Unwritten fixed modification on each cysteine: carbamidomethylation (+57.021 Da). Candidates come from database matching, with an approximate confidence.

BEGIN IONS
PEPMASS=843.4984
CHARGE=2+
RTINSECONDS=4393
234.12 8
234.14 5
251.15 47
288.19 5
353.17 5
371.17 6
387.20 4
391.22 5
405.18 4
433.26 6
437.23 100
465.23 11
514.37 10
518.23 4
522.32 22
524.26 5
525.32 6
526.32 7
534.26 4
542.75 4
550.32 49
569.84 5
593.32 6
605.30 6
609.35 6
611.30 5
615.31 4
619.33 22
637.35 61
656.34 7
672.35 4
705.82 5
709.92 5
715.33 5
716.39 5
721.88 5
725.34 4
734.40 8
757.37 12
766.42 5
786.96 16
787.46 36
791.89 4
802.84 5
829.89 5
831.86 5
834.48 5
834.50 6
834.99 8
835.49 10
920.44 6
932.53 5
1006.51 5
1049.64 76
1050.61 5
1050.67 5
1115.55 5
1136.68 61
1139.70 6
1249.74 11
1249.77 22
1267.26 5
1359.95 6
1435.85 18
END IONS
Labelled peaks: 514.37 is y4, 1049.64 is y9, 525.32 is y9++, 1136.68 is y10 +S, 1249.77 is y11 +I, 1435.85 is y12 +W, 786.96 is y13++ +H, 251.15 is b2 +LH, 437.23 is b3 +W, 550.32 is b4 +I, 637.35 is b5 +S, 734.40 is b6 +P, 709.92 is y12-NH3++, 619.33 is b5-H2O, 716.39 is b6-H2O, 522.32 is a4, 609.35 is a5, 834.48 is precursor-H2O++, 834.99 is precursor-NH3++, 387.20 is internal WIS, 524.26 is internal HWIS, 835.49 is precursor-NH3++ isotope
Assignment: LHWISPPNNILIIR 0.99
Modifications: none | Molecular formula: C80H128N22O18 | Theoretical neutral mass: 1684.9777 Da | Error: +2.7 ppm | Intensity explained: 68% | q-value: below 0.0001 | Order not fixed by the main ion series: P7-I10, L11-R14

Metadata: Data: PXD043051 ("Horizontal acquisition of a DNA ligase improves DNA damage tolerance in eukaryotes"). Taxon: Adineta vaga. Sample conditions: material: whole animal soluble protein extract. The proteins underwent trypsin digestion. The instrument in this experiment was timsTOF Pro.